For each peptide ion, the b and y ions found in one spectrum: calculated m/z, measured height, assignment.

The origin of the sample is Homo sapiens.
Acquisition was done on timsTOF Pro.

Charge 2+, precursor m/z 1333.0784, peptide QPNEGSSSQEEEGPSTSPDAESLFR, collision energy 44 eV
522.30, Intensität 67 = y4
651.35, Intensität 92 = y5
722.38, Intensität 75 = y6
787.32, Intensität 77 = b8
934.46, Intensität 90 = y8
1021.49, Intensität 100 = y9
1044.42, Intensität 53 = b10
1122.54, Intensität 62 = y10
1209.57, Intensität 72 = y11
1306.63, Intensität 58 = y12
1363.65, Intensität 65 = y13

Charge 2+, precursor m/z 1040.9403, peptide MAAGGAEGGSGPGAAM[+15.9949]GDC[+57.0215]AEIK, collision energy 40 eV
588.24, Intensität 57 = b7
702.29, Intensität 70 = b9
789.32, Intensität 100 = b10
939.39, Intensität 69 = y8
1010.43, Intensität 82 = y9
1081.47, Intensität 7 = y10
1379.59, Intensität 7 = y14

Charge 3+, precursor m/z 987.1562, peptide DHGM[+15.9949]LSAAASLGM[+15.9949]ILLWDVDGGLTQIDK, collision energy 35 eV
457.15, Intensität 60 = b4
503.28, Intensität 74 = y4
604.33, Intensität 7 = y5
637.78, Intensität 24 = b13^2
694.32, Intensität 100 = b14^2
750.86, Intensität 69 = b15^2
774.44, Intensität 32 = y7
786.92, Intensität 70 = y14^2
807.40, Intensität 83 = b16^2
831.46, Intensität 39 = y8
870.38, Intensität 33 = b9
900.44, Intensität 47 = b17^2
946.48, Intensität 43 = y9
1007.49, Intensität 99 = b19^2
1160.58, Intensität 49 = y11
1178.57, Intensität 26 = b23^2
1346.66, Intensität 34 = y12